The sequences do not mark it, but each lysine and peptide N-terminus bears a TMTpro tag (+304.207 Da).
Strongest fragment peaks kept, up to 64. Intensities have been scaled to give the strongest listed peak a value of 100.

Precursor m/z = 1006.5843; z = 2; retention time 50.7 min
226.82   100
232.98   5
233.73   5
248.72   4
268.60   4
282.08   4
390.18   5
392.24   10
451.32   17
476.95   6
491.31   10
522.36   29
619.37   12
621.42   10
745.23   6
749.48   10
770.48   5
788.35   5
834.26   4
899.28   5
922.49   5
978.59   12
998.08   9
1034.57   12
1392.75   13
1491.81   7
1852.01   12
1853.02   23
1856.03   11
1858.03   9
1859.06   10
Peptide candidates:
  SVQGGSTITQQVAK, very high, 99%
Mods: only the fixed ones | Chemical formula: C74[13C]14H152N20[15N]4O28 | Error: -0.9 ppm | Matched intensity: 32% | Cleavages seen: 8 of 13 | Protein: Penicillin-binding protein 1A (mrcA, Q6MRC8) | Protein positions: 119-132 | Neutral mass: 2011.154 Da | Stretches of unproven order: G4-I8, T9-Q10
Labelled peaks:
226.82   100 "n/a"
232.98   5 "n/a"
233.73   5 "n/a"
248.72   4 "n/a"
268.60   4 "n/a"
282.08   4 "n/a"
390.18   5 "n/a"
392.24   10 "b1"
451.32   17 "y1"
476.95   6 "n/a"
491.31   10 "b2"
522.36   29 "y2"
619.37   12 "b3"
621.42   10 "y3"
745.23   6 "n/a"
749.48   10 "y4"
770.48   5 "n/a"
788.35   5 "n/a"
834.26   4 "n/a"
899.28   5 "n/a"
922.49   5 "n/a"
978.59   12 "y6"
998.08   9 "n/a"
1034.57   12 "b8"
1392.75   13 "n/a"
1491.81   7 "n/a"
1852.01   12 "n/a"
1853.02   23 "n/a"
1856.03   11 "n/a"
1858.03   9 "n/a"
1859.06   10 "n/a"

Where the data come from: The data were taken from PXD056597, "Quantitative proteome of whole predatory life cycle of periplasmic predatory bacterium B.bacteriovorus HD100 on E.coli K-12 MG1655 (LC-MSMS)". organism=Bdellovibrio bacteriovorus HD100. Conditions of this sample: strain: HD100 and K-12 MG1655; material: cell pellet; genotype: wild type; medium: Ca/HEPES buffer. Peptides were generated by digestion with trypsin. Acquisition instrument: Orbitrap Fusion Lumos.